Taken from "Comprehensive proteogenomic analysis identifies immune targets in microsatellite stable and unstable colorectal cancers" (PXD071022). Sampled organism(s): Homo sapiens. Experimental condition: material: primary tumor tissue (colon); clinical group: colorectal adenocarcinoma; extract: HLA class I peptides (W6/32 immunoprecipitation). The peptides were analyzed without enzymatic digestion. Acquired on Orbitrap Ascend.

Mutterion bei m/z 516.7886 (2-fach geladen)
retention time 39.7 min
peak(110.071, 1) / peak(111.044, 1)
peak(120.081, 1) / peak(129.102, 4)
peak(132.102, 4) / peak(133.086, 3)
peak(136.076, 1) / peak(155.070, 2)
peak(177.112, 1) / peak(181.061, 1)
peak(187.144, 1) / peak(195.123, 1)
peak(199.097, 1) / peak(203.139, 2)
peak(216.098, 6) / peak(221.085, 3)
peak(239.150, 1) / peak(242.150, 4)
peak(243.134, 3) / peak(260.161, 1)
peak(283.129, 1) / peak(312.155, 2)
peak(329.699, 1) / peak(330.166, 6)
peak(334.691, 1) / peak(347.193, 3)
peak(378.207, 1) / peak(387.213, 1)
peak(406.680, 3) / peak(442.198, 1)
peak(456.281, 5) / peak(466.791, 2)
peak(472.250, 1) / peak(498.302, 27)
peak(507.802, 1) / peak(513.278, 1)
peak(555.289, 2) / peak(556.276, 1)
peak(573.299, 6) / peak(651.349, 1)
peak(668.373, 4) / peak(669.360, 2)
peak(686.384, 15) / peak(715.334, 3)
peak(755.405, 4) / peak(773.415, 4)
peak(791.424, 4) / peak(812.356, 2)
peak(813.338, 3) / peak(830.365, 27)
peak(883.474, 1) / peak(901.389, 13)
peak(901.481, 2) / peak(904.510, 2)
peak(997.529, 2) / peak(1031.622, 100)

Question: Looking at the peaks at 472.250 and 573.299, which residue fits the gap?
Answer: They sit 101.049 apart, and that matches threonine (T) (residue mass 101.048).

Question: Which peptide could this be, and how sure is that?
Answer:
#1 KSQQTISQL, firm

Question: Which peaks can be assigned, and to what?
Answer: 132.102 [y1], 242.150 [y2-H2O], 243.134 [y2-NH3], 260.161 [y2], 330.166 [y3-NH3], 334.691 [b6-H2O 2+], 347.193 [y3], 378.207 [b7-H2O 2+], 387.213 [b7 2+], 472.250 [b4], 555.289 [b5-H2O], 556.276 [b5-NH3], 573.299 [b5], 668.373 [b6-H2O], 669.360 [b6-NH3], 686.384 [b6], 755.405 [b7-H2O], 773.415 [b7], 901.481 [b8]

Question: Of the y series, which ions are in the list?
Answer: y1, y2 and y3.

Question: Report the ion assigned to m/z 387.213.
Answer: The peak at m/z 387.213 is assigned to b7 2+, which represents the first 7 residues (KSQQTIS), charge 2+.

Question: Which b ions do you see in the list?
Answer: b4, b5, b6, b7 and b8.

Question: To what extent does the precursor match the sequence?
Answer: The m/z calculates to 516.7878, so the error is +1.5 ppm.